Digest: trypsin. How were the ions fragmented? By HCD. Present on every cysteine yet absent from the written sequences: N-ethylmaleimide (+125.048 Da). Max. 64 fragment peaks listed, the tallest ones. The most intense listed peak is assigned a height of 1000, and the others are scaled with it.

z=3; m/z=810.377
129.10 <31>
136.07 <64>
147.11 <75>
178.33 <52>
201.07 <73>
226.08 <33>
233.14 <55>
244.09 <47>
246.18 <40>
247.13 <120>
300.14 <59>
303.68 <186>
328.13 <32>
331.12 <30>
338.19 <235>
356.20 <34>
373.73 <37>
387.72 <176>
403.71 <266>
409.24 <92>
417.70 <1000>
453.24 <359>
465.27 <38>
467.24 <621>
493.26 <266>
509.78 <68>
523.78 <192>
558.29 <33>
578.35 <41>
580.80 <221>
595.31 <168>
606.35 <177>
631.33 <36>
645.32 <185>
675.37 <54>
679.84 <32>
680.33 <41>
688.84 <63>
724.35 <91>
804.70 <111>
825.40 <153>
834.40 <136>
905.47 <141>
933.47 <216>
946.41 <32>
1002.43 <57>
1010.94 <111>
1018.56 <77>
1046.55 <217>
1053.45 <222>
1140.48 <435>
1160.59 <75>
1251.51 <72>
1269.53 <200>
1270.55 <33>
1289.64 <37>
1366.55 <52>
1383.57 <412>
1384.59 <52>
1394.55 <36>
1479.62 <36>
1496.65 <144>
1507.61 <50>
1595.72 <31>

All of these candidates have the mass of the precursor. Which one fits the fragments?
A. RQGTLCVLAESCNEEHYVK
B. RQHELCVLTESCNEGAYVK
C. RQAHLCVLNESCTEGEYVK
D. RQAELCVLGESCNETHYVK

The answer is RQAHLCVLNESCTEGEYVK, option C.

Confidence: 99%
Explained peaks: y1-H2O (129.10) | imm Y (136.07) | y1 (147.11) | internal NE-H2O (226.08) | internal NE (244.09) | y2 (246.18) | b4++ (247.13) | internal CV-CO (300.14) | b5++ (303.68) | internal CV (328.13) | internal NES (331.12) | b3 (356.20) | y3 (409.24) | b6++ (417.70) | a4 (465.27) | b7++ (467.24) | b4 (493.26) | b8++ (523.78) | a5 (578.35) | b9++ (580.80) | y5 (595.31) | b5 (606.35) | b10++ (645.32) | b11-H2O++ (679.84) | b11-NH3++ (680.33) | b11++ (688.84) | y6 (724.35) | p-NH3+++ (804.70) | y7 (825.40) | b6 (834.40) | a7 (905.47) | b7 (933.47) | b15++ (946.41) | b16-NH3++ (1002.43) | b16++ (1010.94) | a8 (1018.56) | b8 (1046.55) | y8 (1053.45) | y9 (1140.48) | b9 (1160.59) | y10-H2O (1251.51) | y10 (1269.53) | b10 (1289.64) | y11-NH3 (1366.55) | y11 (1383.57) | y12-NH3 (1479.62) | y12 (1496.65) | y13 (1595.72)